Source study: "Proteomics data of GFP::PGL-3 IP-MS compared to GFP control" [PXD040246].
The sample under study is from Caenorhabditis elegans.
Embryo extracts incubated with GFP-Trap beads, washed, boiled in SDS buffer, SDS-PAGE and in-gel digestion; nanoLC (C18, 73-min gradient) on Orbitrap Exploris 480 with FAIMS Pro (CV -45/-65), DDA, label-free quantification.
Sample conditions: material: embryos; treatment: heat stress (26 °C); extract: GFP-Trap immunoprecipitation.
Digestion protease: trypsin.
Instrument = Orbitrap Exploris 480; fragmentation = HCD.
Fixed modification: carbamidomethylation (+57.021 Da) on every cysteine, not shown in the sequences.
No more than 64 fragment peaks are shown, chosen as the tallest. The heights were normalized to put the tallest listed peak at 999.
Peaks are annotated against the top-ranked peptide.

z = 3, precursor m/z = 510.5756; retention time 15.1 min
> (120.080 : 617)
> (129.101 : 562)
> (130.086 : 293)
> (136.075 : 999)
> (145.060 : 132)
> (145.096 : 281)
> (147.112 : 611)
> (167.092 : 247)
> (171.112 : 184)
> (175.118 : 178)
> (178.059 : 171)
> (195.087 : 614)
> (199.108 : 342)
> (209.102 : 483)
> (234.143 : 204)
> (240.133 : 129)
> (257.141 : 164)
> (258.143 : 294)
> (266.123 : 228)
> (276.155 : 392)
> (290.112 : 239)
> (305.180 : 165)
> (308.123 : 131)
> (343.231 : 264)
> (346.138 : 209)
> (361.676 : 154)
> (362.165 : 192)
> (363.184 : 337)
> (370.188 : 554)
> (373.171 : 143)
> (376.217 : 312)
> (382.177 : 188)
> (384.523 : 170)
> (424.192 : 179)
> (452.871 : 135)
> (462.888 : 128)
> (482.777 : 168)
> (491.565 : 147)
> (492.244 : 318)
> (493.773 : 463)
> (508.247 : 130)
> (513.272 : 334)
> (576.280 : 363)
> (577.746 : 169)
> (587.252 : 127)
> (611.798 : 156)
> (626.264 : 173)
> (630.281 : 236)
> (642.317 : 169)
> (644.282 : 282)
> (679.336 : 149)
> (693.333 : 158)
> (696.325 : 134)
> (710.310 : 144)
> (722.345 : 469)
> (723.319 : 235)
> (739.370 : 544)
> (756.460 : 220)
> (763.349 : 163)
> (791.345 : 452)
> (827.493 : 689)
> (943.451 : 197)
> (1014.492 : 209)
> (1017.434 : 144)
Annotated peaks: 147.112 (y1) | 234.143 (y2) | 305.180 (y3) | 376.217 (y4) | 513.272 (y5) | 257.141 (y5 2+) | 642.317 (y6) | 739.370 (y7) | 370.188 (y7 2+) | 943.451 (y9) | 1014.492 (y10) | 576.280 (y11 2+) | 611.798 (y12 2+) | 693.333 (y13 2+) | 491.565 (y14 3+) | 145.060 (b2) | 308.123 (b3) | 587.252 (b6) | 644.282 (b7) | 791.345 (b8) | 1017.434 (b10) | 577.746 (b11 2+) | 129.101 (y1-H2O) | 130.086 (y1-NH3) | 722.345 (y7-NH3) | 361.676 (y7-NH3 2+) | 290.112 (b3-H2O) | 626.264 (b7-H2O) | 763.349 (a8) | 209.102 (int AH) | 266.123 (int HAG) | 120.080 (imm F) | 136.075 (imm Y)
Peptide matches:
1. GSYAHAGFPEHAASK	firm
Mods: none
Elemental formula: C68H96N20O21
Monoisotopic mass: 1528.7059 Da
Precursor error: -0.6 ppm
Share of listed intensity explained: 57%
Cleavages seen: 14 of 14
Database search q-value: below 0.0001
Protein: DNA mismatch repair protein (msh-6, Q9N3T8)
Species: Caenorhabditis elegans
Stretches of unproven order: none